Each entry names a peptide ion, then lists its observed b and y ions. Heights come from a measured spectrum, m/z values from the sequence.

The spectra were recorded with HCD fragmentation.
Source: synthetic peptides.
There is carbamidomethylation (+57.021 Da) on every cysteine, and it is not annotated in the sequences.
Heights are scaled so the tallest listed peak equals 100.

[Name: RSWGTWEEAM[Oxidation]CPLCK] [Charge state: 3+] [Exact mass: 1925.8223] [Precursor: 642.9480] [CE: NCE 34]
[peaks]
- 1153.4686 | 10 "y9"
- 1103.4905 | 16 "b9"
- 1032.4534 | 33 "b8"
- 903.4108 | 50 "b7"
- 895.3834 | 21 "y7"
- 824.3463 | 23 "y6"
- 774.3682 | 64 "b6"
- 677.3109 | 44 "y5"
- 588.2889 | 72 "b5"
- 517.2803 | 100 "y4"
- 516.7303 | 6 "b8++"
- 487.2412 | 18 "b4"
- 452.2090 | 9 "b7++"
- 430.2197 | 9 "b3"
- 420.2275 | 9 "y3"
- 339.1591 | 6 "y5++"
- 307.1435 | 60 "y2"
- 244.1404 | 5 "b2"
- 147.1128 | 70 "y1"
$$$$

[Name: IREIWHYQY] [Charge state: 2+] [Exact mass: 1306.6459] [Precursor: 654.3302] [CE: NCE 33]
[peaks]
- 1194.5691 | 1 "y8"
- 998.5207 | 33 "b7"
- 835.4573 | 100 "b6"
- 796.3413 | 2 "y5"
- 698.3984 | 60 "b5"
- 610.2620 | 7 "y4"
- 563.7933 | 33 "b8++"
- 512.3191 | 17 "b4"
- 499.7640 | 35 "b7++"
- 473.2031 | 11 "y3"
- 418.2323 | 95 "b6++"
- 399.2350 | 11 "b3"
- 310.1397 | 12 "y2"
- 270.1924 | 4 "b2"
- 182.0812 | 9 "y1"
$$$$

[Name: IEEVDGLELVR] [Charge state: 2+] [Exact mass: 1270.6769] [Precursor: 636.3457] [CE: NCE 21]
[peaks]
- 1158.6001 | 14 "y10"
- 1097.5725 | 5 "b10"
- 1029.5575 | 86 "y9"
- 998.5041 | 3 "b9"
- 900.5149 | 38 "y8"
- 885.4200 | 5 "b8"
- 801.4465 | 73 "y7"
- 756.3774 | 5 "b7"
- 686.4196 | 35 "y6"
- 643.2933 | 3 "b6"
- 629.3981 | 5 "y5"
- 586.2719 | 19 "b5"
- 579.8037 | 14 "y10++"
- 516.3140 | 22 "y4"
- 515.2824 | 14 "y9++"
- 471.2449 | 27 "b4"
- 387.2714 | 11 "y3"
- 372.1765 | 49 "b3"
- 274.1874 | 8 "y2"
- 243.1339 | 100 "b2"
- 175.1190 | 14 "y1"
$$$$

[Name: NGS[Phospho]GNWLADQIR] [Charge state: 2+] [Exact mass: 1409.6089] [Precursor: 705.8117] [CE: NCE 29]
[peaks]
- 1072.5535 | 34 "y9"
- 1015.5320 | 12 "y8"
- 901.4890 | 50 "y7"
- 715.4097 | 71 "y6"
- 696.2137 | 2 "b6"
- 602.3256 | 100 "y5"
- 531.2885 | 33 "y4"
- 510.1344 | 6 "b5"
- 451.2481 | 2 "y7++"
- 416.2616 | 19 "y3"
- 339.0700 | 5 "b3"
- 288.2030 | 8 "y2"
- 175.1190 | 20 "y1"
- 172.0717 | 5 "b2"
$$$$

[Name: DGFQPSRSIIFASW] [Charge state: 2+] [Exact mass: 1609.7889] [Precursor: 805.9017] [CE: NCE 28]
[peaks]
- 1406.7063 | 14 "b13"
- 1319.6743 | 43 "b12"
- 1291.6793 | 6 "y11"
- 1248.6372 | 24 "b11"
- 1163.6207 | 30 "y10"
- 1101.5687 | 57 "b10"
- 988.4847 | 22 "b9"
- 875.4006 | 2 "b8"
- 788.3686 | 5 "b7"
- 703.8568 | 10 "b13++"
- 660.3408 | 20 "b12++"
- 646.3433 | 5 "y11++"
- 624.8222 | 27 "b11++"
- 623.3188 | 4 "y5"
- 551.2880 | 28 "b10++"
- 510.2347 | 14 "y4"
- 494.7460 | 12 "b9++"
- 448.1827 | 15 "b4"
- 438.2039 | 2 "b8++"
- 363.1663 | 15 "y3"
- 320.1241 | 8 "b3"
- 292.1292 | 100 "y2"
- 205.0972 | 59 "y1"
$$$$

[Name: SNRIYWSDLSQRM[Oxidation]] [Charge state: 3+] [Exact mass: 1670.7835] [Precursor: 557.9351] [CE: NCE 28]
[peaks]
- 1135.5531 | 4 "b9"
- 1038.4673 | 5 "y8"
- 1022.4690 | 43 "b8"
- 907.4421 | 10 "b7"
- 852.3880 | 27 "y7"
- 820.4100 | 21 "b6"
- 765.3560 | 31 "y6"
- 753.8760 | 6 "b12++"
- 735.8616 | 3 "y11++"
- 650.3290 | 30 "y5"
- 634.3307 | 50 "b5"
- 611.7962 | 2 "b10++"
- 568.2802 | 4 "b9++"
- 537.2449 | 100 "y4"
- 519.7373 | 4 "y8++"
- 511.7382 | 15 "b8++"
- 471.2674 | 17 "b4"
- 454.2247 | 12 "b7++"
- 450.2129 | 25 "y3"
- 426.6976 | 3 "y7++"
- 410.7086 | 17 "b6++"
- 383.1816 | 2 "y6++"
- 358.1833 | 7 "b3"
- 325.6682 | 10 "y5++"
- 322.1544 | 11 "y2"
- 317.6690 | 2 "b5++"
- 269.1261 | 7 "y4++"
- 202.0822 | 1 "b2"
- 166.0532 | 32 "y1"
$$$$

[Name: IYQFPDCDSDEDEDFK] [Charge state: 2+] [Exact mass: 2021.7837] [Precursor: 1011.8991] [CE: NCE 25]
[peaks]
- 1729.6169 | 4 "b14"
- 1618.5850 | 26 "y13"
- 1471.5166 | 100 "y12"
- 1374.4637 | 7 "y11"
- 1259.4369 | 6 "y10"
- 1099.4062 | 4 "y9"
- 984.3793 | 7 "y8"
- 955.3571 | 5 "y15++"
- 873.8254 | 14 "y14++"
- 809.7961 | 25 "y13++"
- 782.3203 | 4 "y6"
- 736.2619 | 26 "y12++"
- 653.2777 | 2 "y5"
- 649.3344 | 2 "b5"
- 552.2817 | 17 "b4"
- 538.2507 | 2 "y4"
- 409.2082 | 3 "y3"
- 405.2133 | 54 "b3"
- 294.1812 | 7 "y2"
- 277.1547 | 12 "b2"
- 147.1128 | 2 "y1"
$$$$